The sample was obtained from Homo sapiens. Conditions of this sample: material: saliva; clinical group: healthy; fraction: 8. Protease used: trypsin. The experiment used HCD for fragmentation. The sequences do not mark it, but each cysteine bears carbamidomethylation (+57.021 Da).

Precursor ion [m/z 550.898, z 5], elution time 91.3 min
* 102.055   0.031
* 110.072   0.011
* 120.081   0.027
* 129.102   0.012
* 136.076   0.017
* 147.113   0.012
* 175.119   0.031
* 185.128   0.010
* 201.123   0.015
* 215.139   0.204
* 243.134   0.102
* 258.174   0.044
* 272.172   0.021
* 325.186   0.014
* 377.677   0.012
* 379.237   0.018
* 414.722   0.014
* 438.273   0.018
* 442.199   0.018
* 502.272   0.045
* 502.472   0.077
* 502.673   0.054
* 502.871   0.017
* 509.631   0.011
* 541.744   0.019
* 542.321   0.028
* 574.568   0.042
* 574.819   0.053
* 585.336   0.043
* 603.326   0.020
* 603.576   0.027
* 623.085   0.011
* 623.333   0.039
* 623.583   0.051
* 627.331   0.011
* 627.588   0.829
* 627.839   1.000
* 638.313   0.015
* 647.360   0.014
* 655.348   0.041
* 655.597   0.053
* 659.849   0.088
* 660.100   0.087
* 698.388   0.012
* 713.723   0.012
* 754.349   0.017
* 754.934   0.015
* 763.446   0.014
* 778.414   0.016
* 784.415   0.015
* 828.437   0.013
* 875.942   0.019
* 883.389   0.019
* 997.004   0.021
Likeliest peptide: IEPDRAQADEVLQLREELEALRR at M+1, 90%
Molecular formula: C116H197N37O40 | Bonds covered: 9 of 22 | Protein: Periplakin (PPL, O60437) | Protein positions: 1000-1022 | Observed mass: 2749.454 Da (M+1 peak) | Order taken from the database: I1-E2, P3-R5, A6-Q7, A8-D9, L12-E17, L18-E19, A20-R22
Fragment matches: 102.055: immonium E, 175.119: y1, 215.139: a2, 243.134: b2, 258.174: y4(2+), 379.237: y6(2+), 502.272: y21(5+), 502.472: y21(5+)+i, 502.673: y21(5+)+2i, 502.871: y21(5+)+3i, 542.321: y13(3+), 585.336: y14(3+), 647.360: y16(3+), 698.388: y11-NH3(2+), 713.723: y18(3+), 754.934: y12-NH3(2+), 763.446: y12(2+), 997.004: b17(2+)